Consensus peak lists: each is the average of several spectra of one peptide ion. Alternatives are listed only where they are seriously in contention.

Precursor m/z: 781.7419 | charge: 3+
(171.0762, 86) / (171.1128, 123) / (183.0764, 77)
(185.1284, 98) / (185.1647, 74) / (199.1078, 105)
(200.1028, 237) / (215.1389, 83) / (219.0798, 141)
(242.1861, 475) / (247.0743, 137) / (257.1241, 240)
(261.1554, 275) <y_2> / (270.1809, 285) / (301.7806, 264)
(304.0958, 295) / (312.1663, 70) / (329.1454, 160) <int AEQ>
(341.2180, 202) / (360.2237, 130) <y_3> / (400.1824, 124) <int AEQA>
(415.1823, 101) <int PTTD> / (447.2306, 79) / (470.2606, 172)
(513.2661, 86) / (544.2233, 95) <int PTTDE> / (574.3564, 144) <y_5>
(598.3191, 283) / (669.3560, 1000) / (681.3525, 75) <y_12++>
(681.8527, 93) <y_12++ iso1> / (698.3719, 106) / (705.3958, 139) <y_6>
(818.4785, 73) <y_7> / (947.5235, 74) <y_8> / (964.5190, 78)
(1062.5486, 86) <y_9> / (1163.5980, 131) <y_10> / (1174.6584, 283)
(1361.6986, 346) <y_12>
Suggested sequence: [Carboxymethyl]-VLAEQALAQPTTDELMTLVNK (90%)
Chemical formula: C101H171N25O36S; Backbone bonds with an ion: 9 of 20; From protein: Phosphoenolpyruvate-protein phosphotransferase (ptsI, P08839); Position in protein: 547-567; Residues the ladder does not order: V1-Q9, P10-T11, T17-L18, N20-K21

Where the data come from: This sample is of Escherichia coli origin. Frag. method: HCD.